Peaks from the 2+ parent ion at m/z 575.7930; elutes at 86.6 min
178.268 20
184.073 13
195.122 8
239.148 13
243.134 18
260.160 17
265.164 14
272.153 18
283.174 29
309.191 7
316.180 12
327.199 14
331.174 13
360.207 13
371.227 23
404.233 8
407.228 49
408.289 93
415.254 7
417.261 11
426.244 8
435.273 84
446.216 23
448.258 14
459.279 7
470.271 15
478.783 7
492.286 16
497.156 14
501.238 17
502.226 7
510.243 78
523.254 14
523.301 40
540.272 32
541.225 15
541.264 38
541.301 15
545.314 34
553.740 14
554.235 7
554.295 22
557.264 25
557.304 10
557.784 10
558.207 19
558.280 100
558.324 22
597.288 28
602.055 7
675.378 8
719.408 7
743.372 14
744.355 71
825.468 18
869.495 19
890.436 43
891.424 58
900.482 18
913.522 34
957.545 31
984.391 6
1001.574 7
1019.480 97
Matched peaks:
y2+: 260.160
y3+: 407.228
y4+: 554.295
b2+: 243.134
b5+: 597.288
b6+: 744.355
b7+: 891.424
b8+: 1019.480
y7-H2O+: 890.436
internal PEQF: 502.226
Leading candidate: ELPEQFFQL (prob. 0.98)
Calculated mass: 1149.5706 Da
Intensity explained: 26%
Backbone bonds with an ion: 5 of 8
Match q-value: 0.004
From protein: Leucine-rich repeat-containing protein 1 (LRRC1, Q9BTT6)
Species: Homo sapiens
Measured neutral mass: 1149.571 Da

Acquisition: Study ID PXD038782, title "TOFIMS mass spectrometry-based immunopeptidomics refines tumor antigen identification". Origin (species): Homo sapiens. The sample: extract: HLA ligand immunoaffinity purification; method: Orbitrap Fusion Lumos DDA. Digestion protocol: none (no protease). The fragments were produced by CID.